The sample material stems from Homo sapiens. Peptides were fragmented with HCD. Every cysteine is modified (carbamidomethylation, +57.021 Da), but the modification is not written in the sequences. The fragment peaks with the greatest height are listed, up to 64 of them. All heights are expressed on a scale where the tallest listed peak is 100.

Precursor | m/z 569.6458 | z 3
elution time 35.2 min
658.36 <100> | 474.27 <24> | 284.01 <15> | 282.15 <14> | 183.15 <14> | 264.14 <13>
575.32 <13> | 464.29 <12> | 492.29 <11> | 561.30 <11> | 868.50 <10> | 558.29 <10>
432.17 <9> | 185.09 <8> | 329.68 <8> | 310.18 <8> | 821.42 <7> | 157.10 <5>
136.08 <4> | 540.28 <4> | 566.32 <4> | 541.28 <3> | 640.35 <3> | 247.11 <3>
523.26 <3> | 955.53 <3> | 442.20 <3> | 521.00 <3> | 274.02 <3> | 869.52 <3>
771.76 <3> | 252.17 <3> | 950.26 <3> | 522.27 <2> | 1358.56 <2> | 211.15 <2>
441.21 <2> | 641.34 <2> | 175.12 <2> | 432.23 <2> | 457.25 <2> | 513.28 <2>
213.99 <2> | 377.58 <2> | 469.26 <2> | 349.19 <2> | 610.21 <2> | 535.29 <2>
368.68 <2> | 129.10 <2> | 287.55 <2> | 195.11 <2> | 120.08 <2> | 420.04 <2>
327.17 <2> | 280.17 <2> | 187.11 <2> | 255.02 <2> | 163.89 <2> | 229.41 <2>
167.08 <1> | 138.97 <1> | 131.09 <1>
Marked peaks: {"y1": 175.12, "y4": 474.27, "y5": 561.30, "y6": 658.36, "y6(2+)": 329.68, "y8": 868.50, "y9": 955.53, "y11(2+)": 575.32, "b2": 187.11, "b6": 558.29, "y4-NH3": 457.25, "y6-H2O": 640.35, "y6-NH3": 641.34, "y9-H2O(2+)": 469.26, "y11-H2O(2+)": 566.32, "b6-H2O": 540.28, "b9-H2O": 821.42, "PS-CO internal": 157.10, "PS-H2O internal": 167.08, "LP-CO internal": 183.15, "PS internal": 185.09, "PP internal": 195.11, "LP internal": 211.15, "PPS-H2O internal": 264.14, "PPS internal": 282.15, "PPSPI internal": 492.29}
Matches:
* VSSNGLPPSPIPSPTTR (99%)
Modified residues: none; Formula: C74H123N21O25; Monoisotopic mass: 1705.8999 Da; Cleavages seen: 8 of 16; From protein: PPP2R1A-PPP2R2A-interacting phosphatase regulator 1 (PABIR1, Q96E09); Protein's organism: Homo sapiens; Observed mass: 1705.916 Da